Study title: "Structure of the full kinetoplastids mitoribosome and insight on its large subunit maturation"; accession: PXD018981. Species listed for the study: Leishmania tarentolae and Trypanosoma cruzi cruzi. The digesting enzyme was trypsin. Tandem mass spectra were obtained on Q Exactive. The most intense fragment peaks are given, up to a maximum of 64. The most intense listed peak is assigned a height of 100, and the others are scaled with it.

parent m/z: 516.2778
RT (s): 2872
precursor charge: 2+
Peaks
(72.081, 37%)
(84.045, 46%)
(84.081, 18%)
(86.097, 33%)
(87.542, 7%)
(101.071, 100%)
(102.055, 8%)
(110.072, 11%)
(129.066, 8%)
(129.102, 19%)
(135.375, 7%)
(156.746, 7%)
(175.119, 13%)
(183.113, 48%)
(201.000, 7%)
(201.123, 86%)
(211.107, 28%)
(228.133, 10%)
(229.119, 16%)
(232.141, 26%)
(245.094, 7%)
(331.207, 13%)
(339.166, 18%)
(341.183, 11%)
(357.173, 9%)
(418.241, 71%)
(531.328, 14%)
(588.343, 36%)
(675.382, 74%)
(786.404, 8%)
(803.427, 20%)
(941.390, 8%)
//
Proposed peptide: EVQSGISVGR
Assignment confidence: very strong, 99%
Molecular formula: C42H74N14O16 | Bond coverage: 8 of 9 | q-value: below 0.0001 | Species: Leishmania tarentolae | Residues the ladder does not order: E1-V2
Fragment matches: 72.081 = immonium V, 84.045 = immonium E-H2O, 86.097 = immonium L/I, 101.071 = immonium Q, 102.055 = a1, 175.119 = y1, 201.123 = a2, 211.107 = b2-H2O, 228.133 = internal VQ, 229.119 = b2, 232.141 = y2, 331.207 = y3, 339.166 = b3-H2O, 357.173 = b3, 418.241 = y4, 531.328 = y5, 588.343 = y6, 675.382 = y7, 786.404 = y8-NH3, 803.427 = y8